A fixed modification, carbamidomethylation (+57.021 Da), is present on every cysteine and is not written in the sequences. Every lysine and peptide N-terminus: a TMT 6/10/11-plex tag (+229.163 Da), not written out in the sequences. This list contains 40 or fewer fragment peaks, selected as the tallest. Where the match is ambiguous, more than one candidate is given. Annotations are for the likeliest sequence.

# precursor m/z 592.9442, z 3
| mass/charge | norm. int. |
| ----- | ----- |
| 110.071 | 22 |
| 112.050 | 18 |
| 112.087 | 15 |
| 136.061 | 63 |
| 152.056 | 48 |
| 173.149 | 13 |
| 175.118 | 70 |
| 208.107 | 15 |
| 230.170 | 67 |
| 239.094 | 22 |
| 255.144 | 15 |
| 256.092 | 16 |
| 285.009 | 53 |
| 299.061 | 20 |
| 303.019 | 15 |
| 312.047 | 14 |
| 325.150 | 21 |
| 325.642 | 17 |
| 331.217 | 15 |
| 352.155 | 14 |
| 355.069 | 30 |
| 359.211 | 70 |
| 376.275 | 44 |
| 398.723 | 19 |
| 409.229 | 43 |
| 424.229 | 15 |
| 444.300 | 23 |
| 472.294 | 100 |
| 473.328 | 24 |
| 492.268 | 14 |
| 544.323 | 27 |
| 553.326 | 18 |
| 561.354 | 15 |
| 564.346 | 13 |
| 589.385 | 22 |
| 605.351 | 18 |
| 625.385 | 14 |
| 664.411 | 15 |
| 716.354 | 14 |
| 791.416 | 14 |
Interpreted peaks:
| m/z | ion |
|---|---|
| 175.118 | y1 |
| 409.229 | y3 |
| 359.211 | b1 |
| 472.294 | b2 |
| 492.268 | y4-CH4SO |
| 605.351 | y5-CH4SO |
| 791.416 | y7-CH4SO |
| 331.217 | a1 |
| 444.300 | a2 |
| 110.071 | imm H |
| 112.087 | imm R-NH3 |
| 230.170 | cleaved tag |
Best hit: EIPGS(ph)EGELM(ox)PHR [90%]
Chemical formula: C69[13C]4H119N19[15N]O27PS
Precursor error: -0.5 ppm
Intensity explained: 43%
Protein: Histone-lysine N-methyltransferase, H3 lysine-36 specific (NSD1, Q96L73)
Location: 1494-1506
Organism: Homo sapiens
Residues whose order the peaks leave open: P3-M10, P11-H12

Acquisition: Sampled organism(s): Homo sapiens. Digestion of the proteins employed trypsin. Instrument used: Q Exactive.